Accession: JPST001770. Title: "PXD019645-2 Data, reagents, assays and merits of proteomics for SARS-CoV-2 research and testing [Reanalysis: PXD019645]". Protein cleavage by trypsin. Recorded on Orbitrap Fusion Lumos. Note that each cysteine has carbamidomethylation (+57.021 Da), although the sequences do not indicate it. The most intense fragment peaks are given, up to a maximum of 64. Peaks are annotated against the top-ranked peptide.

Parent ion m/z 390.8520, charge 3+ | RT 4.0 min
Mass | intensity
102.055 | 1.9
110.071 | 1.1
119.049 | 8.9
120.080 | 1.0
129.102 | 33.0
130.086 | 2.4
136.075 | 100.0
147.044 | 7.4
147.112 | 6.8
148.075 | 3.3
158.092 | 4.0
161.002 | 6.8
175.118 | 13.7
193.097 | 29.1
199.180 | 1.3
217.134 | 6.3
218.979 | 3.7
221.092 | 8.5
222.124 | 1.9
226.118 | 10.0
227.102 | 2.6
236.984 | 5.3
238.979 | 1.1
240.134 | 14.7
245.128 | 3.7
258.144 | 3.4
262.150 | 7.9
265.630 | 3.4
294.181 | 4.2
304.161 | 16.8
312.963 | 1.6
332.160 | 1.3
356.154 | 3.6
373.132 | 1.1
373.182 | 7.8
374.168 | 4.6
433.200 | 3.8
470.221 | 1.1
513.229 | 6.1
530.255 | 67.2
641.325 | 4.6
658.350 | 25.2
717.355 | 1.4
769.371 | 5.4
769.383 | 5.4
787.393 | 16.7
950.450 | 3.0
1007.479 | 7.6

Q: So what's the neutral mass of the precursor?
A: 1169.534 Da, which is the difference m/z − 1.00728 multiplied by 3.

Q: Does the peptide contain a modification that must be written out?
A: No, there is none to report.

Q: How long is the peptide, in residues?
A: The peptide has 9 residues.

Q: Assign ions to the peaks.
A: E immonium 102.055, Y immonium 136.075, y1-NH3 158.092, y1 175.118, a2 193.097, b2 221.092, int(PE) 227.102, int(EK-H2O) 240.134, int(EK) 258.144, y4^2 265.630, y2 304.161, y3 433.200, y4-NH3 513.229, y4 530.255, y5-NH3 641.325, y5 658.350, y6-H2O 769.383, y6 787.393, y7 950.450, y8 1007.479

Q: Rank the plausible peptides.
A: YGYEKPEER
Assignment confidence: high, 99%
Other candidates: none found

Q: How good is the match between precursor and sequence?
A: The calculated m/z comes out at 390.8524, for an error of -1.0 ppm.

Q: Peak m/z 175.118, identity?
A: What appears at m/z 175.118 is y1, namely the last residue (R), charge 1+.

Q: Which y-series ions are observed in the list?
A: y1, y2, y3, y4, y5, y6, y7 and y8.

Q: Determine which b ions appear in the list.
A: b2.